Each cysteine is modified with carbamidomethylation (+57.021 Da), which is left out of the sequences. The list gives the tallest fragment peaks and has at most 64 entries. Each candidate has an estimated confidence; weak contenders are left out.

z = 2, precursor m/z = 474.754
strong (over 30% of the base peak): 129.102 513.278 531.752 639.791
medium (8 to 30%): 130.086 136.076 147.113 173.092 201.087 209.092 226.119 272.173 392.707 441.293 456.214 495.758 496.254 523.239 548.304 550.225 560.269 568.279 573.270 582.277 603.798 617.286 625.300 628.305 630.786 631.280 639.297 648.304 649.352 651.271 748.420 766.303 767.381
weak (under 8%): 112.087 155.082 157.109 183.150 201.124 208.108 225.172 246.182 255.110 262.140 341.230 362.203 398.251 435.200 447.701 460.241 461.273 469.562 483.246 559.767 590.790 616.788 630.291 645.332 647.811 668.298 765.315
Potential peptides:
- AEVTSSQVK, 0.99
Mods: none
Formula: C39H69N11O16
Monoisotopic mass: 947.4924 Da
Intensity explained: 28%
Organism: Dehalobacter restrictus
Observed mass: 947.493 Da
Order not shown by the fragments: A1-E2, S6-Q7
Peak annotations:
mz,ion
129.102,y_1-H2O+
201.087,b_2+
130.086,y_1-NH3+
173.092,a_2+
147.113,y_1+
649.352,y_6+
748.420,y_7+
548.304,y_5+
461.273,y_4+
246.182,y_2+
Likely co-fragmented peptide: RLAGDDRYDTNK [z=3] - b_3+ 341.230, y_3+ 362.203, b_4+ 398.251, b_5+ 513.278, b_6+ 628.305

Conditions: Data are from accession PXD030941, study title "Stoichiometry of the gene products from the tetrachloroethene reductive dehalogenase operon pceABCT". Source species: Dehalobacter restrictus. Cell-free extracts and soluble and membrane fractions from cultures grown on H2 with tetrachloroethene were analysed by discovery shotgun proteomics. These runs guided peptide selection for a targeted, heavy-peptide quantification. The protein sample was treated with trypsin for digestion. Fragmentation: HCD; instrument: Orbitrap Exploris 480.